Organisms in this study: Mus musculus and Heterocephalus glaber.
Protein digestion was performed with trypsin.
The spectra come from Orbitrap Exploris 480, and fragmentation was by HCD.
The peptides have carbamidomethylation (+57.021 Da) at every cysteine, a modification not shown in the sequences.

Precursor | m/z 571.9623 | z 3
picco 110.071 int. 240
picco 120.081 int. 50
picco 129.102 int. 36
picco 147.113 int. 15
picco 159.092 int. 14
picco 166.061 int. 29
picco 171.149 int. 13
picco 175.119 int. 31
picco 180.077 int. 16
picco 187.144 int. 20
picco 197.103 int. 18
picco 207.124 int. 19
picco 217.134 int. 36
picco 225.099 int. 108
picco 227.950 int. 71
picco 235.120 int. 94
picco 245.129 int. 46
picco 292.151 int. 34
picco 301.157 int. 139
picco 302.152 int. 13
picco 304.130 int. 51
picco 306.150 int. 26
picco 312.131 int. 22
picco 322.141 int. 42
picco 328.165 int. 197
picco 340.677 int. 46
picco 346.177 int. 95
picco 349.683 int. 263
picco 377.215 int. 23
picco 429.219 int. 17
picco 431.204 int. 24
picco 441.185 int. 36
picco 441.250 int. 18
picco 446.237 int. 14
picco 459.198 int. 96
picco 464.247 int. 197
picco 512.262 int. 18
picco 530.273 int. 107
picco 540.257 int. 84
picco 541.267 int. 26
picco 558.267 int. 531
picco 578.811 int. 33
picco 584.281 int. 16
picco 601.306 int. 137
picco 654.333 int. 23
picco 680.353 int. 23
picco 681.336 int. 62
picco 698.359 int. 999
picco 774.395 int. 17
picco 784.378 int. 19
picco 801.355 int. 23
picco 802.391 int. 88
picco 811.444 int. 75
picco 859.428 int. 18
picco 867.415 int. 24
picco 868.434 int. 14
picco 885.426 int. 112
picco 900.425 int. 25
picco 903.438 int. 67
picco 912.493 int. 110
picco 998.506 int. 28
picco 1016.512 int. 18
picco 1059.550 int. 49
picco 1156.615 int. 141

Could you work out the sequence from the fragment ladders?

The precursor sits at m/z 571.9623 with charge 3+, so the neutral mass is 1712.865 Da.

y ions read from the C-terminal end; the starting point is water plus a proton (19.018):
y1 175.119: +156.101 = R
y3 377.215: +202.096 = a gap that could be A + M, or T + T
y4 464.247: +87.032 = S
y5 601.306: +137.059 = H
y6 698.359: +97.053 = P
y7 811.444: +113.085 = L/I
y8 912.493: +101.049 = T
y9 1059.550: +147.057 = F
y10 1156.615: +97.065 = P
What is left from the last y ion to MH+: 557.26 = an open gap

Starting from a proton (1.007), the b series reads from the N-terminus:
b2 225.099: +224.092 = a gap that could be H + S
b3 312.131: +87.032 = S
b4 459.198: +147.067 = F
b5 558.267: +99.069 = V
b7 802.391: +244.124 = a gap that could be F + P, or L/I + M
b8 903.438: +101.047 = T

Reading, N- to C-terminus: <gap 224.092>SFVPFTLPHS<gap 202.096>R (unresolved stretches are given as masses). L stands for leucine or isoleucine, which have the same mass.

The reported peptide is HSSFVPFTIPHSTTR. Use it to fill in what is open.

The gap of 224.092 is HS, calculated 224.091.
The gap of 202.096 is TT, calculated 202.095.
Calculated mass 1712.863 Da; observed 1712.865 Da.

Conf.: very high
Fragment matches:
imm H: 110.071
imm F: 120.081
y1: 175.119
a2: 197.103
PH-CO internal: 207.124
PF-CO internal: 217.134
b2: 225.099
PH internal: 235.120
PF internal: 245.129
y5-H2O++: 292.151
y5++: 301.157
SSF-H2O internal: 304.130
b3: 312.131
SSF internal: 322.141
b6++: 328.165
y6-H2O++: 340.677
PFT internal: 346.177
y6++: 349.683
y3: 377.215
a4: 431.204
b4-H2O: 441.185
y4-H2O: 446.237
b4: 459.198
y4: 464.247
a5: 530.273
b5-H2O: 540.257
b5: 558.267
y10++: 578.811
y5-NH3: 584.281
y5: 601.306
y6-H2O: 680.353
y6-NH3: 681.336
y6: 698.359
a7: 774.395
b7-H2O: 784.378
b7: 802.391
y7: 811.444
b8-H2O: 885.426
b8: 903.438
y8: 912.493
b9-H2O: 998.506
y9: 1059.550
y10: 1156.615